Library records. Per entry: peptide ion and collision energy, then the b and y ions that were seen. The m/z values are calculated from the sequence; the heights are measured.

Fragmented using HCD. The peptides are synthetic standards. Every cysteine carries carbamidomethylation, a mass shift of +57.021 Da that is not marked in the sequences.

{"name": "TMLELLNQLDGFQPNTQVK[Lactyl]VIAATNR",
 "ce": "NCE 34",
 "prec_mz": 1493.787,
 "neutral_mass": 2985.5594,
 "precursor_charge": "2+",
 "MZ": [175.119, 233.095, 289.162, 346.180, 390.210, 461.247, 475.222, 532.284, 588.306, 645.368, 744.436, 943.492, 944.552, 1043.621, 1056.576, 1171.679, 1272.727, 1483.823, 1611.881, 1758.950, 1815.971, 1930.998],
 "RelativeIntensity": [0.155, 0.155, 0.083, 0.148, 0.141, 0.250, 0.187, 0.458, 0.161, 0.414, 0.217, 0.074, 0.248, 0.142, 0.057, 0.096, 0.056, 1.000, 0.227, 0.046, 0.146, 0.095],
 "ion": ["y1+", "b2+", "y2+", "b3+", "y3+", "y4+", "b4+", "y5+", "b5+", "y6+", "y7+", "b8+", "y8+", "y9+", "b9+", "y10+", "y11+", "y13+", "y14+", "y15+", "y16+", "y17+"]}

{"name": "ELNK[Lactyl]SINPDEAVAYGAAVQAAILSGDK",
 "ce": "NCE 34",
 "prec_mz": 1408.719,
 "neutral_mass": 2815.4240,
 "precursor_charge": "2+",
 "MZ": [147.113, 243.134, 262.140, 319.161, 357.177, 406.193, 519.277, 557.293, 632.361, 644.325, 703.398, 757.409, 774.436, 837.404, 902.494, 1001.563, 1072.600, 1200.658, 1363.722, 1434.759],
 "RelativeIntensity": [0.210, 0.201, 0.139, 0.409, 0.255, 1.000, 0.992, 0.531, 0.494, 0.233, 0.438, 0.133, 0.429, 0.106, 0.526, 0.246, 0.247, 0.589, 0.241, 0.222],
 "ion": ["y1+", "b2+", "y2+", "y3+", "b3+", "y4+", "y5+", "b4+", "y6+", "b5+", "y7+", "b6+", "y8+", "b15++", "y9+", "y10+", "y11+", "y13+", "y14+", "y15+"]}

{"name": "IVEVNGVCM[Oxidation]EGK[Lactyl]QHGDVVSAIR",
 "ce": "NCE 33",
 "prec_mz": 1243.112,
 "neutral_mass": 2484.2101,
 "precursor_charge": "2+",
 "MZ": [175.119, 213.160, 288.203, 342.202, 359.240, 441.271, 446.272, 545.341, 612.335, 644.409, 669.860, 711.404, 734.381, 759.436, 816.457, 953.516, 1081.575, 1281.691, 1338.712, 1467.755],
 "RelativeIntensity": [0.473, 0.636, 0.175, 0.729, 0.188, 0.077, 0.591, 0.337, 0.186, 0.775, 0.081, 0.097, 0.045, 0.172, 0.887, 1.000, 0.473, 0.140, 0.642, 0.178],
 "ion": ["y1+", "b2+", "y2+", "b3+", "y3+", "b4+", "y4+", "y5+", "b6+", "y6+", "y12++", "b7+", "y13++", "y7+", "y8+", "y9+", "y10+", "y11+", "y12+", "y13+"]}

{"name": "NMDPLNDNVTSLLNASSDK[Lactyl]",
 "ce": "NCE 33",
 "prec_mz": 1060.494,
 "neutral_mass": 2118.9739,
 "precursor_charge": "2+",
 "MZ": [246.091, 361.118, 458.170, 571.254, 685.297, 800.324, 914.367, 1006.505, 1107.553, 1427.683],
 "RelativeIntensity": [1.000, 0.829, 0.302, 0.081, 0.050, 0.121, 0.096, 0.105, 0.060, 0.096],
 "ion": ["b2+", "b3+", "b4+", "b5+", "b6+", "b7+", "b8+", "y9+", "y10+", "b13+"]}

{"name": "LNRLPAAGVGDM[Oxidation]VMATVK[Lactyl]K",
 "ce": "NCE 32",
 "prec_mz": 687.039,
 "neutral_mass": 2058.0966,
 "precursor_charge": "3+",
 "MZ": [147.113, 228.134, 249.163, 297.690, 347.229, 368.727, 384.235, 397.238, 446.297, 446.772, 497.319, 547.345, 618.382, 655.848, 665.409, 721.368, 736.446, 749.423, 756.887, 793.468, 807.411, 892.536, 1064.585, 1167.575, 1211.620, 1266.643, 1310.688],
 "RelativeIntensity": [0.493, 0.361, 0.202, 0.144, 0.865, 0.264, 0.316, 0.215, 0.484, 0.190, 0.029, 0.078, 0.091, 0.255, 0.179, 0.057, 0.439, 0.206, 0.235, 1.000, 0.216, 0.252, 0.281, 0.247, 0.119, 0.052, 0.079],
 "ion": ["y1+", "b2+", "b4++", "b5++", "y2+", "b7++", "b3+", "b8++", "y3+", "b9++", "b4+", "y4+", "y5+", "b13++", "b6+", "b14++", "b7+", "y6+", "b15++", "b8+", "b16++", "b9+", "b11+", "y10+", "b12+", "y11+", "b13+"]}

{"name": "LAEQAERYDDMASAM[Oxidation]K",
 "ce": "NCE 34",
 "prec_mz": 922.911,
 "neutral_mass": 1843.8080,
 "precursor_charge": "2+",
 "MZ": [147.113, 185.128, 294.148, 365.185, 452.217, 596.267, 798.410, 1076.501, 1191.528, 1322.568, 1393.605, 1480.637, 1551.674],
 "RelativeIntensity": [0.400, 0.154, 0.391, 0.255, 0.158, 0.122, 0.108, 0.337, 1.000, 0.209, 0.275, 0.209, 0.277],
 "ion": ["y1+", "b2+", "y2+", "y3+", "y4+", "b10++", "b7+", "b9+", "b10+", "b11+", "b12+", "b13+", "b14+"]}

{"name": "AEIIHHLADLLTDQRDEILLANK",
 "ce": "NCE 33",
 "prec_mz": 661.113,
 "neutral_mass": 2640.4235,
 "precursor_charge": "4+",
 "MZ": [147.113, 201.087, 261.156, 314.171, 332.193, 445.277, 500.764, 557.306, 600.341, 693.380, 695.364, 701.373, 708.378, 739.066, 764.920, 814.455, 814.457, 821.462, 878.976, 1000.521, 1039.566, 1099.084],
 "RelativeIntensity": [0.988, 1.000, 0.951, 0.399, 0.477, 0.405, 0.990, 0.231, 0.980, 0.210, 0.195, 0.418, 0.811, 0.468, 0.518, 0.362, 0.362, 0.360, 0.294, 0.407, 0.320, 0.237],
 "ion": ["y1+", "b2+", "y2+", "b3+", "y3+", "y4+", "b9++", "b10++", "y10++", "y18+++", "b18+++", "b6+", "y12++", "y19+++", "y13++", "y21+++", "b7+", "y14++", "y15++", "b9+", "y18++", "b19++"]}

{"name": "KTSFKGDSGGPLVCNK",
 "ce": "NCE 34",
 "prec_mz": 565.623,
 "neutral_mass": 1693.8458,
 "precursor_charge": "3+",
 "MZ": [147.113, 261.156, 365.699, 421.186, 464.250, 520.255, 531.764, 588.306, 616.309, 633.339, 730.392, 733.359, 783.883, 787.413, 844.435, 931.467, 965.469, 1103.515],
 "RelativeIntensity": [0.693, 0.467, 0.756, 1.000, 0.157, 0.843, 0.185, 0.170, 0.464, 0.636, 0.481, 0.397, 0.488, 0.172, 0.555, 0.368, 0.224, 0.632],
 "ion": ["y1+", "y2+", "y6++", "y3+", "b4+", "y4+", "b11++", "b12++", "y12++", "y5+", "y6+", "y14++", "y15++", "y7+", "y8+", "y9+", "b10+", "y11+"]}

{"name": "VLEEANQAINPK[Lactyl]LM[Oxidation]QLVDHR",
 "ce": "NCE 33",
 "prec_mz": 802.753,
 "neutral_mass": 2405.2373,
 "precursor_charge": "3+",
 "MZ": [175.119, 213.160, 312.178, 342.202, 427.205, 457.729, 471.245, 514.271, 526.273, 542.282, 614.329, 639.357, 656.325, 662.856, 719.877, 767.416, 776.419, 784.384, 811.938, 855.421, 875.967, 884.451, 914.451, 932.989, 968.505, 968.507, 1027.535, 1033.028, 1048.041, 1082.548, 1097.550, 1154.092, 1179.600, 1227.651, 1324.704, 1438.747, 1551.831, 1622.868],
 "RelativeIntensity": [0.186, 0.487, 1.000, 0.164, 0.199, 0.012, 0.060, 0.030, 0.145, 0.034, 0.034, 0.117, 0.027, 0.541, 0.212, 0.143, 0.083, 0.044, 0.119, 0.035, 0.043, 0.010, 0.224, 0.067, 0.091, 0.091, 0.233, 0.030, 0.007, 0.025, 0.057, 0.009, 0.009, 0.062, 0.536, 0.269, 0.070, 0.042],
 "ion": ["y1+", "b2+", "y2+", "b3+", "y3+", "y7++", "b4+", "y8++", "y4+", "b5+", "y9++", "y5+", "b6+", "y10++", "y11++", "y6+", "y12++", "b7+", "y13++", "b8+", "y14++", "b15++", "y7+", "y15++", "b9+", "y16++", "y8+", "y17++", "b18++", "b10+", "y18++", "y19++", "b11+", "y9+", "y10+", "y11+", "y12+", "y13+"]}

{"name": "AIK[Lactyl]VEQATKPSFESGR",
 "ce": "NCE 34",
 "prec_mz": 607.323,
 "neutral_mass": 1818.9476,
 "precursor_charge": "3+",
 "MZ": [175.119, 185.128, 232.140, 319.172, 385.245, 390.188, 448.215, 454.235, 484.313, 540.278, 595.283, 604.307, 668.828, 682.315, 718.362, 779.368, 812.451, 818.420, 907.463, 1008.511, 1079.548, 1207.607, 1336.649, 1435.718],
 "RelativeIntensity": [0.106, 0.106, 0.012, 0.080, 0.214, 0.080, 0.040, 0.047, 0.024, 0.058, 0.075, 0.117, 0.237, 0.092, 0.344, 1.000, 0.011, 0.368, 0.140, 0.189, 0.171, 0.073, 0.086, 0.010],
 "ion": ["y1+", "b2+", "y2+", "y3+", "b3+", "y7++", "y4+", "y8++", "b4+", "y10++", "y5+", "y11++", "y12++", "y6+", "y13++", "y7+", "b7+", "y14++", "y8+", "y9+", "y10+", "y11+", "y12+", "y13+"]}

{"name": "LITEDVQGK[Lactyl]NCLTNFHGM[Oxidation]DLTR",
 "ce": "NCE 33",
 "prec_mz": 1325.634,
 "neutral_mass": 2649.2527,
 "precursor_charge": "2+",
 "MZ": [175.119, 227.175, 276.167, 328.223, 389.251, 457.266, 504.278, 572.293, 651.313, 671.361, 708.334, 799.420, 845.393, 856.441, 992.462, 1106.505, 1207.552, 1320.636],
 "RelativeIntensity": [0.545, 0.481, 0.232, 0.312, 1.000, 0.116, 0.294, 0.472, 0.125, 0.170, 0.806, 0.098, 0.592, 0.078, 0.298, 0.276, 0.320, 0.181],
 "ion": ["y1+", "b2+", "y2+", "b3+", "y3+", "b4+", "y4+", "b5+", "y5+", "b6+", "y6+", "b7+", "y7+", "b8+", "y8+", "y9+", "y10+", "y11+"]}